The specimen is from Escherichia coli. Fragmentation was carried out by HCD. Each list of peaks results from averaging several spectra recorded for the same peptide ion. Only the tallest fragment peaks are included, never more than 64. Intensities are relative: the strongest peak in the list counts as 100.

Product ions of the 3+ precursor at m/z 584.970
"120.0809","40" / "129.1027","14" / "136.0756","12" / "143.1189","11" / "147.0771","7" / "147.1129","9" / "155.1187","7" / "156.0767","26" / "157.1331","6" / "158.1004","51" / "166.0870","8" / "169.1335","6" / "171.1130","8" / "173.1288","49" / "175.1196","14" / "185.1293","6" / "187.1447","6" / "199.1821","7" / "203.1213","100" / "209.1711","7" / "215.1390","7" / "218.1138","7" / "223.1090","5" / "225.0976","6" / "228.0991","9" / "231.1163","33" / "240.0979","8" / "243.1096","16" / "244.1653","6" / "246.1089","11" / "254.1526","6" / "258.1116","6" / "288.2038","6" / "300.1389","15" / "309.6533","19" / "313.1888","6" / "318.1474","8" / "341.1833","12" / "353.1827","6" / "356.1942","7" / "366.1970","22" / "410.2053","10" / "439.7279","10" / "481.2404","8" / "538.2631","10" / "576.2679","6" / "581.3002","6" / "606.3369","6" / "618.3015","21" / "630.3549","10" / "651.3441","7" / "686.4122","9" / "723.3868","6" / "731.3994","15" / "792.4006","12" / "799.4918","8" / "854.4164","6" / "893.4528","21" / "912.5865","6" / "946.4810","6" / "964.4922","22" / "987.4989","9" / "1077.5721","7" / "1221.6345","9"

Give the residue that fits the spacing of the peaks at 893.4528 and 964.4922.
The gap is 71.0394, which matches alanine (A), residue mass 71.0371.

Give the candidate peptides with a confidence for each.
1. MVSLTGSIATGEHIISH (0.99)

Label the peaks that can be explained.
y1 156.08 | a2 203.12 | y2-H2O 225.10 | internal TGS-H2O 228.10 | b2 231.12 | y2 243.11 | internal TGS 246.11 | b3-H2O 300.14 | b3 318.15 | y3 356.19 | y5 606.34 | y7 792.40 | y8 893.45 | y9-H2O 946.48 | y9 964.49 | y10 1077.57 | y12 1221.63

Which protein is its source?
Gamma-aminobutyraldehyde dehydrogenase (patD, P77674), residues 219 to 235.